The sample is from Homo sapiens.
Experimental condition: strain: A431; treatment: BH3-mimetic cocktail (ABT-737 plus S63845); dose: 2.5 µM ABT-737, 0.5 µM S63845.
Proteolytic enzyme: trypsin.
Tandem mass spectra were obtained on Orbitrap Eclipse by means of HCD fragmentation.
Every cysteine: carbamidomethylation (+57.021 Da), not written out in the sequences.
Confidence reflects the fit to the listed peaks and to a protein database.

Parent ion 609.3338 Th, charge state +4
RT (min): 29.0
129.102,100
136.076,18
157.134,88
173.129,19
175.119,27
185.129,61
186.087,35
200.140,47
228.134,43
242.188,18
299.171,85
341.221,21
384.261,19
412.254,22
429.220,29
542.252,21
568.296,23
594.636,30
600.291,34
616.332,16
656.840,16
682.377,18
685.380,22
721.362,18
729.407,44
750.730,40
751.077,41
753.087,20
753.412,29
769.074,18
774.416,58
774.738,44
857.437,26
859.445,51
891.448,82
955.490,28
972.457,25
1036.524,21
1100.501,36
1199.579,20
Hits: {"IANLLKPDKEIVQDGDHM(+15.99)IIR": "secure, 99%"}
Modifications: oxidation on M18; Molecular formula: C106H180N30O33S; Calculated monoisotopic mass: 2433.3050 Da; Explained intensity: 75%; Backbone bonds with an ion: 14 of 20; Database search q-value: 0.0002; Protein: Retinol-binding protein 1 (RBP1, P09455); Location: 33-53; Species: Homo sapiens; Neutral mass: 2433.306 Da; Order taken from the database: P7-K9, G15-D16, H17-I20
Peaks accounted for: 175.12 y1; 685.38 y5; 857.44 y7; 429.22 y7++; 972.46 y8; 1100.50 y9; 1199.58 y10; 600.29 y10++; 656.84 y11++; 721.36 y12++; 891.45 y15++; 594.64 y15+++; 955.49 y16++; 750.73 y19+++; 774.42 y20+++; 185.13 b2; 299.17 b3; 412.25 b4; 384.26 y3-NH3; 1036.52 y9-CH4SO; 542.25 y9-NH3++; 568.30 y10-CH4SO++; 859.45 y15-CH4SO++; 157.13 a2; 186.09 AN internal; 200.14 NL-CO internal; 228.13 NL internal; 242.19 LK internal; 341.22 NLL internal; 682.38 PDKEIV internal